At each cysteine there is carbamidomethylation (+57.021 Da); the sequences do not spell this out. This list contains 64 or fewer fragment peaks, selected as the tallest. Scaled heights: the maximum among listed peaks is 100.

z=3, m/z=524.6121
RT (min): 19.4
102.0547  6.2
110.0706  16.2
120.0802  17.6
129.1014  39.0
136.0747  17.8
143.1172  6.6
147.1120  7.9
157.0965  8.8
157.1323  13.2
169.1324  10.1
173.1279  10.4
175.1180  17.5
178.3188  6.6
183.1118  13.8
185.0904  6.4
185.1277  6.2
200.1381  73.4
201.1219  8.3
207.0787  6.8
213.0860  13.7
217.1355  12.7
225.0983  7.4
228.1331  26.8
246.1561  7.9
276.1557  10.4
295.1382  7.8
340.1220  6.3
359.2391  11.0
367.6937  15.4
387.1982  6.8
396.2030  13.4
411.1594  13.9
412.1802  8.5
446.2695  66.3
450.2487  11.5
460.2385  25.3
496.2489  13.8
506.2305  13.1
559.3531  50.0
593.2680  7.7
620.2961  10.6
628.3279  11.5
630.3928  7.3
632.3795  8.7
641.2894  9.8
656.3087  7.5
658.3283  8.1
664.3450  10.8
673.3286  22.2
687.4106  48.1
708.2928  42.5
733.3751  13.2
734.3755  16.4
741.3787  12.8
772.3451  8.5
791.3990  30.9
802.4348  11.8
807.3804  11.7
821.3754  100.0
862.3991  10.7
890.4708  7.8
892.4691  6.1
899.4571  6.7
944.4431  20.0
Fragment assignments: 175.1180: y1, 246.1561: y2, 359.2391: y3, 446.2695: y4, 559.3531: y5, 630.3928: y6, 687.4106: y7, 802.4348: y8, 450.2487: y9++, 664.3450: y13++, 673.3286: b6, 656.3087: b6-NH3, 217.1355: a2, 102.0547: imm. E
Suggested sequence: LMKGENPDGALSLAR
Certainty: near certain, 99%
Modifications: none
Mass error: +0.5 ppm
Intensity explained: 27%
Bonds covered: 10 of 14
Protein match: DNA replication complex GINS protein PSF3 (psf-3, Q9BL54)
Position in protein: 114-128

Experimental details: The sample comes from Caenorhabditis elegans. The study looks for new CMG helicase assembly factors in Caenorhabditis elegans embryos. GFP- or TAP-tagged replisome proteins (for example PSF-1 and DNSN-1) were immunoprecipitated from embryo extracts after various RNAi treatments, and the co-purifying proteins were identified by gel-slice mass spectrometry. Recorded for this sample: material: embryo extract; extract: immunoprecipitation of GFP- or TAP-tagged protein. The digest was prepared with trypsin. These spectra were measured on Q Exactive.